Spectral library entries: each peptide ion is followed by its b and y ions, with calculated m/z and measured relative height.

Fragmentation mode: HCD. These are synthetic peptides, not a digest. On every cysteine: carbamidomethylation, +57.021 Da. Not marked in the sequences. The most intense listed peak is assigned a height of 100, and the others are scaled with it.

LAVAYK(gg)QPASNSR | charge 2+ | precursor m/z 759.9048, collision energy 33
631.316 : 100 <y6>
759.374 : 63 <y7>
1001.512 : 39 <y8>
1164.576 : 35 <y9>
1235.613 : 34 <y10>
185.128 : 24 <b2>
284.197 : 20 <b3>
534.263 : 12 <y5>
355.234 : 11 <b4>
582.791 : 8 <y9²⁺>
463.226 : 7 <y4>
501.260 : 6 <y8²⁺>
618.310 : 5 <y10²⁺>
1334.681 : 5 <y11>
703.363 : 4 <y12²⁺>
888.494 : 4 <b7>
262.151 : 3 <y2>
376.194 : 3 <y3>
518.297 : 3 <b5>
667.844 : 3 <y11²⁺>
175.119 : 2 <y1>

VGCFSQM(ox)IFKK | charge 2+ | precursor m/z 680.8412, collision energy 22
602.796 : 100 <y9²⁺>
631.307 : 100 <y10²⁺>
147.113 : 38 <y1>
317.128 : 38 <b3>
897.486 : 38 <y7>
1044.555 : 38 <y8>
275.208 : 25 <y2>
422.276 : 25 <y3>
1086.475 : 25 <b9>
1214.570 : 25 <b10>
939.406 : 12 <b8>

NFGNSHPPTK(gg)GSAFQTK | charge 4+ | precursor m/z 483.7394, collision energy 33
738.378 : 100 <y7>
638.338 : 77 <y11²⁺>
523.287 : 62 <y4>
594.325 : 44 <y5>
681.357 : 44 <y6>
248.160 : 39 <y2>
147.113 : 25 <y1>
376.219 : 18 <y3>
835.916 : 15 <y15²⁺>
1275.669 : 14 <y11>
490.762 : 13 <y8²⁺>
262.119 : 11 <b2>
589.812 : 11 <y10²⁺>
750.384 : 11 <y13²⁺>
262.147 : 5 <y4²⁺>
538.606 : 5 <y14³⁺>
807.405 : 5 <y14²⁺>
341.182 : 4 <y6²⁺>
500.592 : 4 <y13³⁺>

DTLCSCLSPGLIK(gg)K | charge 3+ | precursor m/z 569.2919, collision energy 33
769.493 : 100 <y6>
385.250 : 59 <y6²⁺>
389.251 : 35 <y2>
672.440 : 33 <y5>
856.525 : 25 <y7>
502.335 : 22 <y3>
217.082 : 19 <b2>
615.419 : 11 <y4>
737.259 : 9 <b6>
490.197 : 8 <b4>
147.113 : 6 <y1>
969.609 : 6 <y8>
577.229 : 5 <b5>
330.166 : 4 <b3>
428.766 : 4 <y7²⁺>
688.855 : 4 <y11²⁺>
1216.672 : 4 <y10>
850.343 : 3 <b7>
1129.640 : 3 <y9>
745.397 : 2 <y12²⁺>
937.375 : 1 <b8>

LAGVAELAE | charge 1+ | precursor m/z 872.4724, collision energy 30
541.298 : 100 <b6>
242.150 : 46 <b3>
341.218 : 45 <b4>
654.382 : 35 <b7>
412.255 : 30 <b5>
185.128 : 26 <b2>
219.098 : 24 <y2>
332.182 : 17 <y3>
725.419 : 11 <b8>
148.060 : 10 <y1>
461.224 : 9 <y4>

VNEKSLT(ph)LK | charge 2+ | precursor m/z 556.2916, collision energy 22
260.197 : 100 <y2>
506.757 : 100 <y8²⁺>
898.465 : 57 <y7>
214.119 : 56 <b2>
641.327 : 46 <y5>
147.113 : 40 <y1>
769.422 : 38 <y6>
343.161 : 33 <b3>
441.211 : 23 <y3>
965.470 : 19 <b8>
471.256 : 15 <b4>
1012.507 : 13 <y8>
852.386 : 11 <b7>
449.736 : 8 <y7²⁺>
554.295 : 8 <y4>

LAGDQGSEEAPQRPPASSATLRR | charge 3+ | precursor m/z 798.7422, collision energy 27
718.908 : 100 <y13²⁺>
955.496 : 96 <y18²⁺>
754.426 : 78 <y14²⁺>
818.948 : 57 <y15²⁺>
528.301 : 51 <y10²⁺>
1105.549 : 49 <y21²⁺>
175.119 : 43 <y1>
1110.554 : 37 <b22²⁺>
883.469 : 29 <y16²⁺>
1019.525 : 29 <y19²⁺>
926.985 : 26 <y17²⁺>
185.128 : 22 <b2>
357.177 : 22 <b4>
887.374 : 18 <b9>
485.235 : 16 <b5>
758.332 : 12 <b8>
958.411 : 12 <b10>
1141.068 : 12 <y22²⁺>
1339.624 : 12 <b13>
242.150 : 10 <b3>
1055.596 : 8 <y10>
1077.038 : 6 <y20²⁺>

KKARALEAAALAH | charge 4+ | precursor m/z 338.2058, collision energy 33
156.077 : 100 <y1>
227.114 : 44 <y2>
129.102 : 27 <b2²⁺>
434.772 : 26 <b8²⁺>
399.253 : 20 <b7²⁺>
411.235 : 19 <y4>
340.198 : 18 <y3>
470.290 : 7 <b9²⁺>
334.732 : 6 <b6²⁺>
797.499 : 4 <b7>
482.272 : 3 <y5>
170.603 : 2 <y3²⁺>
206.121 : 2 <y4²⁺>
868.536 : 2 <b8>
278.190 : 1 <b5²⁺>
668.457 : 1 <b6>